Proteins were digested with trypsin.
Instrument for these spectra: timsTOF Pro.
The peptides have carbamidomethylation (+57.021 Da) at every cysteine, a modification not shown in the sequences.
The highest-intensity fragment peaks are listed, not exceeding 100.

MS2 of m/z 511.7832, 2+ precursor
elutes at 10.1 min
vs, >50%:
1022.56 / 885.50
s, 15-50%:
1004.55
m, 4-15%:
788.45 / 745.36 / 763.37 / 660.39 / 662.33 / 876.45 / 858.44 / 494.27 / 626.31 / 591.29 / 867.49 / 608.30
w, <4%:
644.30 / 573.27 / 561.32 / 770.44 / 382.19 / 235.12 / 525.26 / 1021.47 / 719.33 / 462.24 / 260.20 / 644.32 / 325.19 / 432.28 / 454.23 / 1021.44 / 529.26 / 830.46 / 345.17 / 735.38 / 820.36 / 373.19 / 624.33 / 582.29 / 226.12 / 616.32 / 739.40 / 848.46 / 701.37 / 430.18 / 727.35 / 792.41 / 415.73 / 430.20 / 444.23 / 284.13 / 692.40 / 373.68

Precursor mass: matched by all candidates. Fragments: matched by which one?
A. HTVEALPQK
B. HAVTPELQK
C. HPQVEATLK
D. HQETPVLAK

(C)

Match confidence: 0.99
Annotated peaks:
1022.56 precursor
885.50 y(8)
788.45 y(7)
745.36 b(7)-H2O
763.37 b(7)
660.39 y(6)
662.33 b(6)
876.45 b(8)
858.44 b(8)-H2O
626.31 int PQVEAT
591.29 b(5)
867.49 y(8)-H2O
573.27 b(5)-H2O
561.32 y(5)
770.44 y(7)-H2O
382.19 b(7)++
235.12 b(2)
462.24 b(4)
260.20 y(2)
644.32 b(6)-H2O
325.19 int PQV
432.28 y(4)
454.23 int PQVE
345.17 b(3)-H2O
735.38 a(7)
373.19 b(7)-H2O++
226.12 int PQ
848.46 a(8)
444.23 b(4)-H2O